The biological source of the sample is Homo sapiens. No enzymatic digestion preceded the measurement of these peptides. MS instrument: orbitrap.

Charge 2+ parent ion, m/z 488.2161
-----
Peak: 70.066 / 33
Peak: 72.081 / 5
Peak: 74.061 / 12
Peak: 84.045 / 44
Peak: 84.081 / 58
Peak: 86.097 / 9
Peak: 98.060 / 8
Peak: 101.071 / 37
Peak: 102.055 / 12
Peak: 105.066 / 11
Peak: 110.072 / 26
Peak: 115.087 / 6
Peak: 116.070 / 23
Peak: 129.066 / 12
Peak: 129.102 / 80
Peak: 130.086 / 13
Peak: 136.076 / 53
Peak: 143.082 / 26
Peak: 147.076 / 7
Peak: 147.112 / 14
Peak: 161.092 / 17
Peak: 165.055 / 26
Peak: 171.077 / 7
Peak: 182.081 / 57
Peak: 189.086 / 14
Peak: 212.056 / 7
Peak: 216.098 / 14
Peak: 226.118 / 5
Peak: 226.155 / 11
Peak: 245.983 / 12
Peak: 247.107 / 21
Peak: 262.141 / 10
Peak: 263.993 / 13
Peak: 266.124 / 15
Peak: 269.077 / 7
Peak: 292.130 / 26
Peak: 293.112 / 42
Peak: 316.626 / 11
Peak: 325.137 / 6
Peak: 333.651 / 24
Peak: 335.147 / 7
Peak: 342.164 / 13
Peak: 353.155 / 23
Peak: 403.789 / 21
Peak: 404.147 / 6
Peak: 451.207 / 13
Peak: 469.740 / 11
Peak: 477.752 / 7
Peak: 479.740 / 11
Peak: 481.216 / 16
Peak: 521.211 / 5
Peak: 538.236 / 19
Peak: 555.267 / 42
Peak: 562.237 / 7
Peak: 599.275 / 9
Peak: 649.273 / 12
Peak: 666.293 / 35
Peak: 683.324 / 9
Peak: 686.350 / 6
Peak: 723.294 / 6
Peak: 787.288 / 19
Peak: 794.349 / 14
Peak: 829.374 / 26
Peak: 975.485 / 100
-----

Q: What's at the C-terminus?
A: Tyrosine [Y].

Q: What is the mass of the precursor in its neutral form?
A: Result 974.418 Da; calc: (m/z − 1.00728) × 2.

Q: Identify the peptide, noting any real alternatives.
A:
1) SQHQGQQY: 0.99

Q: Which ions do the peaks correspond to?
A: y1 = 182.081; b2 = 216.098; b3 = 353.155; b4 = 481.216; b5 = 538.236; b6 = 666.293; b6++ = 333.651; b7 = 794.349; y2-H2O = 292.130; y2-NH3 = 293.112; b3-H2O = 335.147; b5-NH3 = 521.211; b6-NH3 = 649.273; b6-NH3++ = 325.137; int. QHQG = 451.207; Q-NH3 immonium = 84.045; Q immonium = 101.071; H immonium = 110.072; Y immonium = 136.076